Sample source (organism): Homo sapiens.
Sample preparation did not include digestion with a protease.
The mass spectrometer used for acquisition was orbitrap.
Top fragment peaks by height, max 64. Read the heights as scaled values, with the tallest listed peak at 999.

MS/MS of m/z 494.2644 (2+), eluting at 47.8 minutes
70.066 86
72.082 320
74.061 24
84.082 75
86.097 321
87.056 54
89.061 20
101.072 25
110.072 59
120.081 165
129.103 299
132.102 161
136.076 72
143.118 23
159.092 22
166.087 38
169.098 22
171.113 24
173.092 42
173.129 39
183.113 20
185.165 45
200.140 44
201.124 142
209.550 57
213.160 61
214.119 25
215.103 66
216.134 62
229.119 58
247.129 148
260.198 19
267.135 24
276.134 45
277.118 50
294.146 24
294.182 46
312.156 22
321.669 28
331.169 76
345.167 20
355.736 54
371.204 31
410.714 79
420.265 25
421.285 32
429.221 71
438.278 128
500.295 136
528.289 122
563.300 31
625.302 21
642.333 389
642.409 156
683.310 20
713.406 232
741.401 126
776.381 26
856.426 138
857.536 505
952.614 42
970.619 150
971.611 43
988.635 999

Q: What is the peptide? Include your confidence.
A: ARSNVNVDL - 99%

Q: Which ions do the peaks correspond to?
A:
- 132.102: y1
- 247.129: y2
- 429.221: b4
- 528.289: b5
- 642.333: b6
- 321.669: b6^2+
- 741.401: b7
- 371.204: b7^2+
- 856.426: b8
- 229.119: y2-H2O
- 625.302: b6-NH3
- 500.295: a5
- 713.406: a7
- 72.082: Imm-V
- 86.097: Imm-L/I
- 87.056: Imm-N

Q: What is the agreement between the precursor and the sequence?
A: Expected m/z 494.2645; deviation -0.3 ppm.

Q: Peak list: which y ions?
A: y1 and y2.

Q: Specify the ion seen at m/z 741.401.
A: m/z 741.401, ion b7, the first 7 residues (ARSNVNV), charge 1+.

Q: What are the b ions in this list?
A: b4, b5, b6, b7 and b8.